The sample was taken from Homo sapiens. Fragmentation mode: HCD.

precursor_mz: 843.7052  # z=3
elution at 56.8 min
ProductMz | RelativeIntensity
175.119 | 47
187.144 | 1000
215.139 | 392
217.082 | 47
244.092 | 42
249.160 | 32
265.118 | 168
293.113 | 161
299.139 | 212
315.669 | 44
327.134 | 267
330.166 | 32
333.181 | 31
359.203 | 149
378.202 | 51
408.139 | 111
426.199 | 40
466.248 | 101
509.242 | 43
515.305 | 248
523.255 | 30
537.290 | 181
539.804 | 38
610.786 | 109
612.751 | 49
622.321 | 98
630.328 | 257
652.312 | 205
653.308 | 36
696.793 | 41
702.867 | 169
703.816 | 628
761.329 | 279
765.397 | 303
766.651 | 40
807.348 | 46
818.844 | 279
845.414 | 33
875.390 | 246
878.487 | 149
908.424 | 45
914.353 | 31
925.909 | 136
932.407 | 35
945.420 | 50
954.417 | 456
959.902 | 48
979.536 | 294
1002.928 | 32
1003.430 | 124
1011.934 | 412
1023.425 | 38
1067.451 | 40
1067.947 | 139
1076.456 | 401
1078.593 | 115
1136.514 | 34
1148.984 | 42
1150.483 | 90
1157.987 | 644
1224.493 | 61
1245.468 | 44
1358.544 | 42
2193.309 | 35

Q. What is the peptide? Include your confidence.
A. TLYEDGTLDDGEYNPTDDRPSR - confident, 99%

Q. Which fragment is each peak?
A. a2+ at 187.144; y20++ at 1157.987; y12++ at 703.816; y17++ at 954.417; y18++ at 1011.934; y19++ at 1076.456; b2+ at 215.139; y14++ at 818.844; y13++ at 761.329; y5+ at 630.328; y4+ at 515.305; y15++ at 875.390; internal YE-CO at 265.118; internal YE at 293.113; y3+ at 359.203; y19-NH3++ at 1067.947; y16++ at 925.909; y18-NH3++ at 1003.430; internal YED at 408.139; y10++ at 610.786; b3+ at 378.202; y17-H2O++ at 945.420; internal TD at 217.082; y1+ at 175.119; y5++ at 315.669; y20-H2O++ at 1148.984; y19-H2O++ at 1067.451; internal TLD at 330.166; y18-H2O++ at 1002.928

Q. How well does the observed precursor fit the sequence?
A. That is an error of -0.1 ppm, since the calculated m/z is 843.7052.

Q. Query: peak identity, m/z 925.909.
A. m/z: 925.909 | Ion: y16++ | Description: the last 16 residues (TLDDGEYNPTDDRPSR), charge 2+

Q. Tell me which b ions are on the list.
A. b2 and b3.